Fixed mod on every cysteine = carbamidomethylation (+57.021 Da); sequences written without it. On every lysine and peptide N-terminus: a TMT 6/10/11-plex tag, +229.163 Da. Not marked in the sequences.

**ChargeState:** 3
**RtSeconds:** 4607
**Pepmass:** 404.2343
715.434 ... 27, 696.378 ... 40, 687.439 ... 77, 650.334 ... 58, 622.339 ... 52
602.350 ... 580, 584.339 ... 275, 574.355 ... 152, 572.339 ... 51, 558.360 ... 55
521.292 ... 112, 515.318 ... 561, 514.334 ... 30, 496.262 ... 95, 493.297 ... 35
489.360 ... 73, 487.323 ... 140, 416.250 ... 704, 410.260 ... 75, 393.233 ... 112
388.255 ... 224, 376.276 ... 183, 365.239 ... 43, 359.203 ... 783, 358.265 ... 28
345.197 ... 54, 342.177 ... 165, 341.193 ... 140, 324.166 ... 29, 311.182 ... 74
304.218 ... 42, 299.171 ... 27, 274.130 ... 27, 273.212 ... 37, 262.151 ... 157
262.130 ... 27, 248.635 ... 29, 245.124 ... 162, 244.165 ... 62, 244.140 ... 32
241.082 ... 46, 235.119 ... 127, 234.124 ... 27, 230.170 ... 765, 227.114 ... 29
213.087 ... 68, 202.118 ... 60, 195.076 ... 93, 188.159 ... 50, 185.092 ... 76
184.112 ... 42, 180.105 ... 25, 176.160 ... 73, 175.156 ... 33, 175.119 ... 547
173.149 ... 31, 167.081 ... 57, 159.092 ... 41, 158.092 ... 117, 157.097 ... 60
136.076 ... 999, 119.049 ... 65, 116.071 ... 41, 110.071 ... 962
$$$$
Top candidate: WVSLHPSR, high
Modified residues: only the fixed ones; Elemental formula: C53[13C]4H88N15[15N]O13; Theoretical neutral mass: 1209.6821 Da; Matched intensity: 71%; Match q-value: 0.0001; Order not fixed by the main ion series: none
Annotated peaks:
110.071 → imm. H
157.097 → int. PS-CO
158.092 → y1-NH3
159.092 → imm. W
167.081 → int. PS-H2O
175.119 → y1
180.105 → y3++
185.092 → int. PS
230.170 → cleaved tag
235.119 → int. HP
244.140 → y2-H2O
245.124 → y2-NH3
248.635 → y4++
262.151 → y2
341.193 → y3-H2O
342.177 → y3-NH3
359.203 → y3
388.255 → a1
416.250 → b1
487.323 → a2
496.262 → y4
515.318 → b2
574.355 → a3
584.339 → b3-H2O
602.350 → b3
687.439 → a4
696.378 → y6
715.434 → b4

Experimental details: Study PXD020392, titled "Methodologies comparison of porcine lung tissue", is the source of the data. organism=Sus scrofa domesticus. The peptides come from proteins digested with trypsin. Tandem mass spectra were obtained on Orbitrap Fusion Lumos by means of HCD fragmentation.